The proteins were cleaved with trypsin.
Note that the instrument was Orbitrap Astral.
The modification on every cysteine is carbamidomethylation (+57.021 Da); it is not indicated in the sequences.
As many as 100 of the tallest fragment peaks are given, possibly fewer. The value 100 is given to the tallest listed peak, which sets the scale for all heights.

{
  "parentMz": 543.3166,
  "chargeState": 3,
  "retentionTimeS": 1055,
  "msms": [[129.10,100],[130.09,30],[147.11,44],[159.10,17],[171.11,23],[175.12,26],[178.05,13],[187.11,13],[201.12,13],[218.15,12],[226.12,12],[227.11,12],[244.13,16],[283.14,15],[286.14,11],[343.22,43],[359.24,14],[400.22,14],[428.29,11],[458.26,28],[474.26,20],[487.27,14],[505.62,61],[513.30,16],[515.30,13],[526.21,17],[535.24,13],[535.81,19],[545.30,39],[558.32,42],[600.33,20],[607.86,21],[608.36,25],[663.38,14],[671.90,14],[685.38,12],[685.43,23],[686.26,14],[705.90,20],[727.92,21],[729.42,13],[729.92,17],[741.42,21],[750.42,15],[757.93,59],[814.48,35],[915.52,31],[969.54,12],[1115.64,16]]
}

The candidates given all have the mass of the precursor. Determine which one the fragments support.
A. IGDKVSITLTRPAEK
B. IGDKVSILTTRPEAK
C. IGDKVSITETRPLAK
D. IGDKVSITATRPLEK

Which one? C, IGDKVSITETRPLAK. Matched b and y ions per candidate: 15 for A, 16 for B, 19 for C and 15 for D.

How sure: 0.99
Fragment ions: y1-H2O = 129.10, y1-NH3 = 130.09, y1 = 147.11, b2 = 171.11, int VS = 187.11, y2-NH3 = 201.12, y2 = 218.15, int DK = 244.13, b3 = 286.14, y6++ = 343.22, int GDKV = 400.22, y4 = 428.29, y8++ = 458.26, y14+++ = 505.62, b5 = 513.30, y10++ = 558.32, b6 = 600.33, y11++ = 607.86, y11++ 13C = 608.36, y12++ = 671.90, y6 = 685.43, b13++ = 705.90, y13++ = 729.42, y13++ 13C = 729.92, b14++ = 741.42, y14++ = 757.93, precursor++ = 814.48, y8 = 915.52, y10 = 1115.64